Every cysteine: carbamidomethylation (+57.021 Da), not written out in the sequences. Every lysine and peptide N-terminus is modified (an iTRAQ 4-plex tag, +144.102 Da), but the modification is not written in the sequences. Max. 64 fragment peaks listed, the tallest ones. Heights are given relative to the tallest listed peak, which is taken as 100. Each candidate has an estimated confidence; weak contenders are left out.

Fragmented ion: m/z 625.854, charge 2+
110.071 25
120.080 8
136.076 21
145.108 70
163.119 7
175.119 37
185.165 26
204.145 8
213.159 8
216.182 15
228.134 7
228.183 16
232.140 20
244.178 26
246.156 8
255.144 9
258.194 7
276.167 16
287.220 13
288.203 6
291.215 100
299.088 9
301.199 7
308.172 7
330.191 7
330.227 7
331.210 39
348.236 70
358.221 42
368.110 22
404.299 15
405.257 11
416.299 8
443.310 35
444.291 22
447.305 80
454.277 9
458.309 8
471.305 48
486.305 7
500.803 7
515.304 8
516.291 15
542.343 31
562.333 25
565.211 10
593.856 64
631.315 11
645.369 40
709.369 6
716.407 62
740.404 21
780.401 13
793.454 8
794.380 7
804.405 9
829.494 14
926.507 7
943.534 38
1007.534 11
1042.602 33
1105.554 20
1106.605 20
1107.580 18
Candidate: VNLAM[Oxidation]DVGK
Probability: 99%
Other candidates: none close
Theoretical neutral mass: 1249.6944 Da | Intensity explained: 63% | Bond coverage: 8 of 8 | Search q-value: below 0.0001 | Organism: Mus musculus | Measured neutral mass: 1249.693 Da | Order not shown by the fragments: none
Fragment ions:
- y1, 291.215
- y3, 447.305
- tag ion, 145.108
- y2, 348.236
- precursor-CH4SO^2, 593.856
- y6-CH4SO, 716.407
- b3, 471.305
- b2, 358.221
- y5-CH4SO, 645.369
- y2-NH3, 331.210
- y8-CH4SO, 943.534
- a3, 443.310
- b4, 542.343
- b1, 244.178
- y4, 562.333
- b6-CH4SO, 740.404
- a1, 216.182
- y7-CH4SO, 829.494
- y6, 780.401
- y8, 1007.534
- b6, 804.405
- b3-NH3, 454.277
- a2, 330.227
- internal NL, 228.134
- y5, 709.369

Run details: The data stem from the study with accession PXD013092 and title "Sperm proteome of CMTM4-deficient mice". The biological source of the sample is Mus musculus. The sample: material: sperm; itraq mix: Cmtm4 knockout and wild type. Digestion enzyme: trypsin. The instrument in this experiment was Q Exactive.